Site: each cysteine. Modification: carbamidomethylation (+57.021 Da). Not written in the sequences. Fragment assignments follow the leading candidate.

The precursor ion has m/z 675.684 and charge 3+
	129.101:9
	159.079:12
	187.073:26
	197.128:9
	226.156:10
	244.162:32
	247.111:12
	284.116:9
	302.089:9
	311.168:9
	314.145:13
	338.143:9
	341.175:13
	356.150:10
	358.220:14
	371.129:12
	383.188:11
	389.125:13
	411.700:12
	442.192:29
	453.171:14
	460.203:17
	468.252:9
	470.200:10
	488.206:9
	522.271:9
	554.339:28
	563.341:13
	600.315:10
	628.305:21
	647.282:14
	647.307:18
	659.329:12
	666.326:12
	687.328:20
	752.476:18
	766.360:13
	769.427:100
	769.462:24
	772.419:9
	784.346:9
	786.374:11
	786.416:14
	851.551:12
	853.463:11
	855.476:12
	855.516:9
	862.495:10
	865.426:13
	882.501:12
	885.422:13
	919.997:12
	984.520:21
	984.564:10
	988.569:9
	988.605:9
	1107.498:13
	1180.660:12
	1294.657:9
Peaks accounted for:
ion	m/z
y2	244.162
y3	358.220
y5	554.339
y7	752.476
y8	851.551
y9	988.605
y10^2	563.341
y14^2	769.427
y16^2	862.495
y17^2	919.997
y18^2	984.520
b2	187.073
b4	389.125
b5	488.206
y2-18	226.156
y16-18^2	853.463
b4-18	371.129
b5-18	470.200
b12-18^2	628.305
a2	159.079
int PDTVHH	687.328
Putative peptide: GEDSVPDTVHHVVVPVNPK (99%)
Modified residues: none
Calculated mass: 2024.0327 Da
Bond coverage: 12 of 18
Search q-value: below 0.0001
Source protein: ATP-dependent RNA helicase DDX1 (DDX1, Q92499)

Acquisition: Derived from Homo sapiens. Recorded for this sample: material: induced pluripotent stem cells; strain: 32R1-P32. The protein sample was treated with trypsin for digestion. Data were collected on TripleTOF 5600.